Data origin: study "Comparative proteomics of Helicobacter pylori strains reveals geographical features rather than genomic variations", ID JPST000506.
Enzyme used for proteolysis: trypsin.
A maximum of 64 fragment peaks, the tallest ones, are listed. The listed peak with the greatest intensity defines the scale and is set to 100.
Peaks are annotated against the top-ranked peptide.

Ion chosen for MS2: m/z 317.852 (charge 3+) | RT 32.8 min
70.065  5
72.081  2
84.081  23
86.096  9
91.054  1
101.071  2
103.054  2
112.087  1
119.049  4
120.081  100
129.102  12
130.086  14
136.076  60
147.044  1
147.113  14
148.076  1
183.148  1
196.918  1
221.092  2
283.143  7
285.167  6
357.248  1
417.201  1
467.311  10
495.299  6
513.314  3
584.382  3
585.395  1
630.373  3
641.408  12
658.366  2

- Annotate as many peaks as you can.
  70.065: Imm-P, 84.081: Imm-K-17, 86.096: Imm-L/I, 112.087: Imm-R-17, 120.081: Imm-F, 129.102: y1-18, 130.086: y1-17, 136.076: Imm-Y, 147.113: y1, 221.092: int YG, 283.143: a2, 285.167: int GAR, 357.248: y3, 584.382: y5, 641.408: y6

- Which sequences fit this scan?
  FYGARPLK
Confidence: 95%

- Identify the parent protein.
  Chaperone protein ClpB (clpB, P71404, Helicobacter pylori), residues 809 to 816.

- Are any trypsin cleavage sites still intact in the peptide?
  No missed cleavages.